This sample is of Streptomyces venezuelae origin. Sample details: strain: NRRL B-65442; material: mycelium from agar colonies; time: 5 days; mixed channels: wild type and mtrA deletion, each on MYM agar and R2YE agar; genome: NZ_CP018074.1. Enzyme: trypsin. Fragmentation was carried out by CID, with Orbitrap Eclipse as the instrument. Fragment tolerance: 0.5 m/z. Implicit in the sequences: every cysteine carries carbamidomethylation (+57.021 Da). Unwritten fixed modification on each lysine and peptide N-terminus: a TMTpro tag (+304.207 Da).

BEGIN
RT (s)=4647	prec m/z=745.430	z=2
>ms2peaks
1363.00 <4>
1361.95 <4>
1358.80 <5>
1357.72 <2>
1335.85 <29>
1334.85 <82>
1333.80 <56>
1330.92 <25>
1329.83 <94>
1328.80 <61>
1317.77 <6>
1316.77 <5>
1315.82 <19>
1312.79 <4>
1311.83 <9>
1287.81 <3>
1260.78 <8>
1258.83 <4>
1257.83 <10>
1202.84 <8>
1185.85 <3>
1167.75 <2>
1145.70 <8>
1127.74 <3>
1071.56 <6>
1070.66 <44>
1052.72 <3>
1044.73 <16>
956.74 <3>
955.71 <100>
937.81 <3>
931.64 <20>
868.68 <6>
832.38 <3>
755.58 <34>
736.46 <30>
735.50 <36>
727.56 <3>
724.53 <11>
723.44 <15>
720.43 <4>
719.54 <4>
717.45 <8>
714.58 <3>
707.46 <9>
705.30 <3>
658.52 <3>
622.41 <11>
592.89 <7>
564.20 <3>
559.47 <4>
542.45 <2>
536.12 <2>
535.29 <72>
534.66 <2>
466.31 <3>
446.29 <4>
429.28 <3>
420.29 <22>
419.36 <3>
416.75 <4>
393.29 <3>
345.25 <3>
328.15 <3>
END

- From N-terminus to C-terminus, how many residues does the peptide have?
  Number of residues: 11.

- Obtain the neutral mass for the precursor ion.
  Neutral mass = 2 × (m/z − 1.00728) = 1488.845 Da.

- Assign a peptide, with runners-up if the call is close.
  DDSLPVLTGIR
Estimated confidence: 99%

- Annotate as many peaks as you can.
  {"345.25": "y3", "420.29": "b1", "429.28": "y4-NH3", "446.29": "y4", "535.29": "b2", "536.12": "b2 M+1", "542.45": "y5-NH3", "559.47": "y5", "622.41": "b3", "658.52": "y6", "707.46": "a4", "717.45": "b4-H2O", "735.50": "b4", "755.58": "y7", "868.68": "y8", "931.64": "b6", "955.71": "y9", "956.74": "y9 M+1", "1044.73": "b7", "1052.72": "y10-H2O", "1070.66": "y10", "1071.56": "y10 M+1", "1127.74": "b8-H2O", "1145.70": "b8", "1202.84": "b9", "1287.81": "a10", "1315.82": "b10", "1316.77": "b10 M+1"}